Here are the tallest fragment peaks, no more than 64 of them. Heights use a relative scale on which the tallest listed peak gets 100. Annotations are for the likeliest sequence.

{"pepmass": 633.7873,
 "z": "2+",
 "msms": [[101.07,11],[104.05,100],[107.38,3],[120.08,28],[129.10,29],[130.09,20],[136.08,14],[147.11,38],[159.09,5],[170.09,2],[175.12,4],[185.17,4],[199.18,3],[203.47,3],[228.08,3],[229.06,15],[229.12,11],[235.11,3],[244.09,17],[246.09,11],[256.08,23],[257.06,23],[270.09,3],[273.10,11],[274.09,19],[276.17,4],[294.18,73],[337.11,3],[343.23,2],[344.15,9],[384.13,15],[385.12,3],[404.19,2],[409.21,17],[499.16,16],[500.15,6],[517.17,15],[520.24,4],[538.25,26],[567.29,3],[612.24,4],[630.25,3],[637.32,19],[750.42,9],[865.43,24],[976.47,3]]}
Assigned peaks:
147.11	y1
294.18	y2
409.21	y3
538.25	y4
637.32	y5
750.42	y6
865.43	y7
274.09	b2
517.17	b4
630.25	b5
129.10	y1-H2O
130.09	y1-NH3
276.17	y2-H2O
520.24	y4-H2O
976.47	y8-NH3
256.08	b2-H2O
257.06	b2-NH3
384.13	b3-H2O
385.12	b3-NH3
499.16	b4-H2O
500.15	b4-NH3
612.24	b5-H2O
246.09	a2
229.12	internal-DL
244.09	internal-QD
344.15	internal-VED
101.07	imm Q
104.05	imm M
120.08	imm F
Matches: {"[+27.9949]-NMQDLVEDFK": "possible, 60%"}

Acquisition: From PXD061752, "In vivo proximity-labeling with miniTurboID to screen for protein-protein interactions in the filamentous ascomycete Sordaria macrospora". Organism: Sordaria macrospora. Proximity labeling (BioID) with a smaller miniTurboID biotin ligase was tested in the filamentous fungus Sordaria macrospora, using the STRIPAK interactor SCI1 as bait. Strains expressing SCI1-TurboID, SCI1-miniTurboID (complementing a sci1 deletion) or free TurboID (control) were grown in three biological replicates, and biotinylated proteins were enriched and identified by label-free LC-MS. Sample conditions: material: mycelium, biotin affinity-enriched proteins; medium: Biomalt maize medium. Protease: trypsin. Acquisition was done on Q Exactive HF. Charge deconvolution was applied to those fragments whose charge was readable.